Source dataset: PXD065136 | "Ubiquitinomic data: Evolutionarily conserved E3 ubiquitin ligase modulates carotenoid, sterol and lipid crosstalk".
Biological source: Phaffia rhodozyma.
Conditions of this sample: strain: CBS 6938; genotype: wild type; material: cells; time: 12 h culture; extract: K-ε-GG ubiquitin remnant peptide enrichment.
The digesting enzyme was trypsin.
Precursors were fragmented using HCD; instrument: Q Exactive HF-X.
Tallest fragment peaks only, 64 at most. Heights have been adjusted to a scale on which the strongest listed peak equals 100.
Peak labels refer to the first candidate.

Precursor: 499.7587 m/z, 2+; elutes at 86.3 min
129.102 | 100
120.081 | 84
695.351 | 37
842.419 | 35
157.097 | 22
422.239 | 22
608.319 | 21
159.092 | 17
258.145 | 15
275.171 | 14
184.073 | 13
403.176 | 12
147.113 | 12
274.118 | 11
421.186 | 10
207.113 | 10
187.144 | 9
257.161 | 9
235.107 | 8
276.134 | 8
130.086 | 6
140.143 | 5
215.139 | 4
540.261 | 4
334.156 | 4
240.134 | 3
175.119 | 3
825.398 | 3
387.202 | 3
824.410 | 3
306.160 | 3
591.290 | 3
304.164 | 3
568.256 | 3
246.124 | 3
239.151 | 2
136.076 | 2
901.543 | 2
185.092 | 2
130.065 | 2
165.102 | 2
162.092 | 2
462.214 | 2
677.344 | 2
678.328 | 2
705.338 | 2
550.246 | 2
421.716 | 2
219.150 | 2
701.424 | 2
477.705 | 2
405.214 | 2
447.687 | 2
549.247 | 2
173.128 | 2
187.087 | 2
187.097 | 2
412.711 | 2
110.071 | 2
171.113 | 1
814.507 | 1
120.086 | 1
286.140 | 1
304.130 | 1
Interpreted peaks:
y(1) 147.11
y(2) 275.17
y(3) 422.24
y(4) 608.32
y(5) 695.35
y(6) 842.42
y(6)++ 421.72
b(2) 157.10
b(3) 304.16
y(1)-NH3 130.09
y(2)-H2O 257.16
y(2)-NH3 258.15
y(3)-NH3 405.21
y(4)-NH3 591.29
y(5)-H2O 677.34
y(5)-NH3 678.33
y(6)-H2O 824.41
y(6)-NH3 825.40
y(6)-H2O++ 412.71
a(2) 129.10
int. FS-CO 207.11
int. FS 235.11
int. SW-CO 246.12
int. SW 274.12
int. FQ 276.13
int. WF-CO 306.16
int. WF 334.16
int. FSW-H2O 403.18
int. FSW 421.19
int. WFQ 462.21
int. SWFQ 549.25
int. FSWF 568.26
imm. F 120.08
imm. W 159.09
Call: GVFSWFQK
Match confidence: 99%
Could also be: nothing close
Mods: none
Precursor mass error: +0.7 ppm
Explained intensity: 85%
Source protein: Endoplasmic reticulum junction formation protein lunapark (A0A0F7SMG7)
Order taken from the database: G1-V2